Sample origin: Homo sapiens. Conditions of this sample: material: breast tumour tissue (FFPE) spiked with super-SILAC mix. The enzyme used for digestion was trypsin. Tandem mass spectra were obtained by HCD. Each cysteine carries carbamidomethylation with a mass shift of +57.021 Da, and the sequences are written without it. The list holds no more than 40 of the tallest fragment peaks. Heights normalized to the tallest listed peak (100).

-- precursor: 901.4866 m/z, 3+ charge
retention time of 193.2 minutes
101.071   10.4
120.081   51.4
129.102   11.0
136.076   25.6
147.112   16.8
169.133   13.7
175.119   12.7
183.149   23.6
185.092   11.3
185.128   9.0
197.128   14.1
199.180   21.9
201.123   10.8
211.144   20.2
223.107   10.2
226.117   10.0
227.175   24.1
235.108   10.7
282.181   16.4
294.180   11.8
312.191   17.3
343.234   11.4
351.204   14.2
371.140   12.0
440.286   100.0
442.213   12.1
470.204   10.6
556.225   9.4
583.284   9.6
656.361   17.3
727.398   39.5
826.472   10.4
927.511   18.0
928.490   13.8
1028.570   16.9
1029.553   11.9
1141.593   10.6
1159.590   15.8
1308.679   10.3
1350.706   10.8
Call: LLEAGPTQFTTPLASFTTVASEPPVK, 90%
Modifications: none
Precursor mass error: +6.1 ppm
Matched intensity: 75%
Source protein: Bromodomain-containing protein 8 (BRD8, Q9H0E9)
Observed mass: 2701.438 Da
Ion assignments: [(101.071, "imm Q"), (120.081, "imm F"), (129.102, "y1-H2O"), (147.112, "y1"), (169.133, "PV-CO internal"), (183.149, "PL-CO internal"), (185.128, "LA internal"), (197.128, "PV internal"), (199.180, "a2"), (201.123, "TV internal"), (211.144, "PL internal"), (226.117, "AGP internal"), (227.175, "b2"), (235.108, "SF internal"), (282.181, "PLA internal"), (294.180, "PPV internal"), (312.191, "TPL internal"), (343.234, "y3"), (440.286, "y4"), (656.361, "y6"), (727.398, "y7"), (826.472, "y8"), (927.511, "y9"), (1028.570, "y10"), (1141.593, "b11-H2O"), (1159.590, "b11")]